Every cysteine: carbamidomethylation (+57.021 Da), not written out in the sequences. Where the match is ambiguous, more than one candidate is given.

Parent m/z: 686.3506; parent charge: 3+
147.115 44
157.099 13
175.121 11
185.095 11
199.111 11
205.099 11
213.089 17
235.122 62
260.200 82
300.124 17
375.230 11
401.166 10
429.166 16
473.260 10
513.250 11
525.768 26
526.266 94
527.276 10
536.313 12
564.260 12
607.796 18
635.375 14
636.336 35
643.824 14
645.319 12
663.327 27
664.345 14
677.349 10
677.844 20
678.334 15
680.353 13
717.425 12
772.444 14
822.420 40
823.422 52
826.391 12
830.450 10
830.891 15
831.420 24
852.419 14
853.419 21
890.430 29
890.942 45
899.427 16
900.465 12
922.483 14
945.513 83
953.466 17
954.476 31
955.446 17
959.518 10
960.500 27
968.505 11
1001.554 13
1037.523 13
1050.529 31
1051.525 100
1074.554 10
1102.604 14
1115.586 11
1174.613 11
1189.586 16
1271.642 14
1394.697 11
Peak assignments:
y1 147.115
y2 260.200
y3 375.230
y5 635.375
y6 772.444
y8 1001.554
y9 1102.604
y11 1394.697
y18²⁺ 960.500
b2 235.122
b7 564.260
b8 663.327
b9 826.391
b10 955.446
b17²⁺ 899.427
y15-NH3²⁺ 831.420
b8-H2O 645.319
b17-H2O²⁺ 890.430
prec-H2O³⁺ 680.353
int. HFID 513.250
Peptide matches:
  HPGSAGGVYETTQHFIDIK	99%
Modified residues: none | Elemental formula: C92H137N25O29 | Mass error: +13.9 ppm | Bond coverage: 12 of 18 | Taxon: Homo sapiens | Cleavage: one end was not made by the enzyme

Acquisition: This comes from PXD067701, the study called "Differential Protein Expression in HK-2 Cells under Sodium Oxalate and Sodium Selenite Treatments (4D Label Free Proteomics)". Sample: Homo sapiens. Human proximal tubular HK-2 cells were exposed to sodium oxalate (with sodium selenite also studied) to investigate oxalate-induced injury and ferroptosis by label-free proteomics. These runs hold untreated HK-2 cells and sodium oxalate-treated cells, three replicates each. Sample details: strain: HK-2; material: cells. Digestion of the proteins employed trypsin. Spectra from Q Exactive, fragmentation method HCD.